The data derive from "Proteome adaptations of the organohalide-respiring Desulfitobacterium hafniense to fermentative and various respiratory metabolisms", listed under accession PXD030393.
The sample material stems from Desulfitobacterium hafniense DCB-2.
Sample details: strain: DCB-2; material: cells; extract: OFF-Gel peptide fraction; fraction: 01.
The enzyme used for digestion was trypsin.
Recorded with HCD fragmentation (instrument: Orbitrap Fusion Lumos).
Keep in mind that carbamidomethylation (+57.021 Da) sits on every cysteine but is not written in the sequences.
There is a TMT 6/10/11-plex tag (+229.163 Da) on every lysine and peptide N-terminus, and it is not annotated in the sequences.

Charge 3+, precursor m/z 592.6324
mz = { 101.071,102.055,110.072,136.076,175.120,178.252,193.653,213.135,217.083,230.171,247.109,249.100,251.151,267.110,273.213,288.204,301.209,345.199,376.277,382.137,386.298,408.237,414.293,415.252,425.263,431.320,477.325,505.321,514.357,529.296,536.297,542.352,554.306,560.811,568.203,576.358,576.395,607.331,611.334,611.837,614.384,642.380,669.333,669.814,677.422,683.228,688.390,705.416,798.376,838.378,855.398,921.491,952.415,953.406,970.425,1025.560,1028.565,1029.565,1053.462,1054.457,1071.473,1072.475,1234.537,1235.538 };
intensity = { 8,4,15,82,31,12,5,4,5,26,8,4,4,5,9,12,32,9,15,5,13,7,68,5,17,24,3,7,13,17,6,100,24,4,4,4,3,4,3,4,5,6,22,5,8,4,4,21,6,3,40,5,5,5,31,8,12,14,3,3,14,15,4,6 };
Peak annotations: y1 +R at 175.120, y2 +L at 288.204, y3 +H at 425.263, y3^2 at 213.135, y4 +E at 554.306, y5 +D at 669.333, y6 +E at 798.376, y7 +G at 855.398, y8 +D at 970.425, y9 +T at 1071.473, y10 +Y at 1234.537, b1 +A at 301.209, b2 +I at 414.293, b3 +Q at 542.352, b4 +Y at 705.416, b6 +TD at 921.491, y3-NH3 at 408.237, y4-H2O at 536.297, y7-NH3 at 838.378, y8-H2O at 952.415, y8-NH3 at 953.406, y9-H2O at 1053.462, b4-NH3 at 688.390, a1 at 273.213, a2 at 386.298, a3 at 514.357, a4 at 677.422, int. TD at 217.083, int. EH-H2O at 249.100, int. HL at 251.151, int. EH at 267.110, int. DEH at 382.137, Q immonium at 101.071, E immonium at 102.055, H immonium at 110.072, Y immonium at 136.076, intact tag at 230.171, y9-H2O iso1 at 1054.457, y9 iso1 at 1072.475
Candidate sequences:
- AIQYTDGEDEHLR (almost certain, 99%)
Mods: only the fixed ones | Intensity explained: 78% | Backbone bonds with an ion: 12 of 12 | From protein: DNA topoisomerase (ATP-hydrolyzing) (Dhaf_2676, B8FW90) | Location: 261-273 | Species: Desulfitobacterium hafniense | Measured neutral mass: 1774.875 Da | Peptide ends: one end was not made by the enzyme | Residues whose order the peaks leave open: none